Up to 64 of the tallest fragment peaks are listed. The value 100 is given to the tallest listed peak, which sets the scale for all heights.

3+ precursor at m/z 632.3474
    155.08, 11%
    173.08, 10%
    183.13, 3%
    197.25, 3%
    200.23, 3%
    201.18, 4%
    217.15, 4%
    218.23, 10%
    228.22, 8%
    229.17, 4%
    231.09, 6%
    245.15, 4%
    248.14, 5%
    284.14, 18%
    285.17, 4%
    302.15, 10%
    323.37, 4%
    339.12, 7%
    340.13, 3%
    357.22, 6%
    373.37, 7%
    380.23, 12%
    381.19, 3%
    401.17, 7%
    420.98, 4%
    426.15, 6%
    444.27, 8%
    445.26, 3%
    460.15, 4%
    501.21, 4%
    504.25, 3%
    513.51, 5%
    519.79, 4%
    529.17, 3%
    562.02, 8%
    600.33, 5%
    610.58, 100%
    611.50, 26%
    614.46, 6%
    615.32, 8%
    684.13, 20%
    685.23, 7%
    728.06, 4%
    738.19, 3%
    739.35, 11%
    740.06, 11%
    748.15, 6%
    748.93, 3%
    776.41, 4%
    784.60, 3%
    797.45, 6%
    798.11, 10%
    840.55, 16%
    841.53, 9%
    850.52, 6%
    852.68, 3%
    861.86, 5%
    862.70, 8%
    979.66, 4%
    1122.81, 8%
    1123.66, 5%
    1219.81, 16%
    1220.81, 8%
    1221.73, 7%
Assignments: none made
Rank 1: unidentified
Measured neutral mass: 1894.020 Da

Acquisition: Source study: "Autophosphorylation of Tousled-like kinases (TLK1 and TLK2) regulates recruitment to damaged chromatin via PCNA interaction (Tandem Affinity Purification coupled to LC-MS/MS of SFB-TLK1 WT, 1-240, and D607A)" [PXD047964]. In terms of species, the sample is from Homo sapiens. The study asks how Tousled-like kinases TLK1 and TLK2 are recruited to damaged chromatin and how autophosphorylation regulates this. Tandem affinity purification of SFB-tagged TLK1 wild type, an N-terminal fragment (1-240) and a catalytically inactive mutant (D607A) from transiently transfected HEK293T cells was followed by LC-MS/MS to compare interactors, in technical duplicates. Sample conditions: strain: HEK293T; material: cells; treatment: tandem affinity purification with SFB-TLK1 bait; extract: streptavidin and S-protein affinity purified complexes. The protease used was trypsin. The data come from Orbitrap Fusion Lumos. Fragments were measured at unit resolution, so match them within 0.5 m/z.